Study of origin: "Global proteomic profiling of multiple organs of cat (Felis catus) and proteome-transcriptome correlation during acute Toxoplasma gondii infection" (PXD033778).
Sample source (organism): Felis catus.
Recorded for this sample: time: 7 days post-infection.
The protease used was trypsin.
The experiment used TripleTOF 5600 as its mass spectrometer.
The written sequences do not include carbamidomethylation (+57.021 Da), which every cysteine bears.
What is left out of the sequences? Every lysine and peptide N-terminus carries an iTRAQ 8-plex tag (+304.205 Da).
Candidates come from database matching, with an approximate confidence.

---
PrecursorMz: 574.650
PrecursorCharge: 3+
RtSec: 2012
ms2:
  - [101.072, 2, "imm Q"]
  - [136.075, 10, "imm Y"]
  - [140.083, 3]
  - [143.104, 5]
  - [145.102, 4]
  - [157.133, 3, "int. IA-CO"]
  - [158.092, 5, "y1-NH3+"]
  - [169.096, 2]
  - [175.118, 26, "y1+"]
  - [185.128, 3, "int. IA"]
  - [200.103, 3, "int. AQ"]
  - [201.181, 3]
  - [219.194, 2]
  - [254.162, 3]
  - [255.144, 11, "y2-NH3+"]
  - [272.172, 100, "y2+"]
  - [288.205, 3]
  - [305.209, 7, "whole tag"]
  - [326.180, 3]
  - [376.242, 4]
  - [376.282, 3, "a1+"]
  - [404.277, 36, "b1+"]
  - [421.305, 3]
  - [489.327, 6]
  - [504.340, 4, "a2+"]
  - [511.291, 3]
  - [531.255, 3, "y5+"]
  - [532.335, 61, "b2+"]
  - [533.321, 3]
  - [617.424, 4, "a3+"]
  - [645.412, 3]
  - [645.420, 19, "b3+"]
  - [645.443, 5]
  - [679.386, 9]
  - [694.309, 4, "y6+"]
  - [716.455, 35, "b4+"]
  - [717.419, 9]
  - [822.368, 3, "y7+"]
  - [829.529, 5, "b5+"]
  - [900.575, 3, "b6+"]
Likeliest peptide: VQIALAQYSGDPR
Assignment confidence: confident, 99%
Other candidates: nothing close
Chemical formula: C69[13C]7H124N21[15N]O23; Matched intensity: 83%; Bonds covered: 10 of 12; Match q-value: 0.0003; Taxon: Felis catus; Stretches of unproven order: S9-D11